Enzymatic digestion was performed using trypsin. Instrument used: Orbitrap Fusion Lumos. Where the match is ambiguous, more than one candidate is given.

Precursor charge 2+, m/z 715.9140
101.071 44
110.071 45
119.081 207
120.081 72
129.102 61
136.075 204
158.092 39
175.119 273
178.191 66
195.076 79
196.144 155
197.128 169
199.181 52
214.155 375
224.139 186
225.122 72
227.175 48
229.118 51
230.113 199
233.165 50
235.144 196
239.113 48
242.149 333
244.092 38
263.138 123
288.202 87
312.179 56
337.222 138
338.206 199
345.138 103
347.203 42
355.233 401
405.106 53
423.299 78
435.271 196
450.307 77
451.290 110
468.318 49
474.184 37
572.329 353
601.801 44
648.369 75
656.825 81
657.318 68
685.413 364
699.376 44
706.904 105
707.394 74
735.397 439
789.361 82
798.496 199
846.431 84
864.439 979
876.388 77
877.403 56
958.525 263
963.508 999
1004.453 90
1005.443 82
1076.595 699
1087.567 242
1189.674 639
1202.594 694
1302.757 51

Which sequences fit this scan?
QLLLVESTTVATR
Estimated confidence: 99%

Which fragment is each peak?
[(963.508, "y9"), (864.439, "y8"), (1076.595, "y10"), (1189.674, "y11"), (735.397, "y7"), (355.233, "b3"), (214.155, "a2"), (242.149, "b2"), (175.119, "y1"), (338.206, "b3-NH3"), (224.139, "b2-H2O"), (337.222, "b3-H2O"), (451.290, "b4-NH3"), (706.904, "precursor-H2O^2+"), (846.431, "y8-H2O"), (450.307, "b4-H2O"), (648.369, "y6"), (707.394, "precursor-NH3^2+"), (225.122, "b2-NH3"), (199.181, "int. LL-CO"), (229.118, "int. VE"), (1302.757, "y12"), (468.318, "b4"), (227.175, "int. LL"), (101.071, "a1"), (347.203, "y3"), (158.092, "y1-NH3")]

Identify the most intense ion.
The peak at m/z 963.508 is y9: the last 9 residues (VESTTVATR), charge 1+.

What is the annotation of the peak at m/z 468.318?
The annotation at m/z 468.318 is b4, which stands for the first 4 residues (QLLL), charge 1+.

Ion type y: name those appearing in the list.
y1, y3, y6, y7, y8, y9, y10, y11 and y12.